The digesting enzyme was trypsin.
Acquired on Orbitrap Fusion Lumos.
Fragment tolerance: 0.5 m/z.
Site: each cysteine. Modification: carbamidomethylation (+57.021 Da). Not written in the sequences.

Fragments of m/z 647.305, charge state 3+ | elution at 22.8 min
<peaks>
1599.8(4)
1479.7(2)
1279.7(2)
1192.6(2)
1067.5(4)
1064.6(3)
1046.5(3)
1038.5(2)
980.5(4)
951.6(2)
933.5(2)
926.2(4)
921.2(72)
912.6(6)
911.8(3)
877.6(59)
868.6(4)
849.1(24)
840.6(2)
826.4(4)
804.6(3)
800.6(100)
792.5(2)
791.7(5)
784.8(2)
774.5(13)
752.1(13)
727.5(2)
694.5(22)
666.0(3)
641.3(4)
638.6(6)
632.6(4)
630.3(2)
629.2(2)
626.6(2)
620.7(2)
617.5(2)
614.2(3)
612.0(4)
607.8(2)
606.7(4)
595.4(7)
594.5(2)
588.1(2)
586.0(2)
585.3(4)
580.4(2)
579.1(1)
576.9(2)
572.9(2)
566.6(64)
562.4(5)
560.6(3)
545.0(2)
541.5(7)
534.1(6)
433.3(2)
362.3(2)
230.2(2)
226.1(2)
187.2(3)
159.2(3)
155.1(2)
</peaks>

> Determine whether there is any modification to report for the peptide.
No, none.

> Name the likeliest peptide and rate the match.
VSGPPDGGVERDPDEASGAK
Confidence: near certain, 99%

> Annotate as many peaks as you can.
159.2: a2 | 187.2: b2 | 433.3: y5 | 534.1: y16^3+ | 562.4: y6 | 566.6: y17^3+ | 632.6: b13^2+ | 666.0: y13^2+ | 694.5: y14^2+ | 752.1: y15^2+ | 774.5: y8 | 800.6: y16^2+ | 849.1: y17^2+ | 868.6: y18-H2O^2+ | 877.6: y18^2+ | 921.2: y19^2+ | 1599.8: y16

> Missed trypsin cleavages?
Count: 1. Location: after R11.

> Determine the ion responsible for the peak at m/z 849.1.
That peak, m/z 849.1, is y17^2+: the last 17 residues (PPDGGVERDPDEASGAK), charge 2+.

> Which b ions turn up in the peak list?
b2 and b13.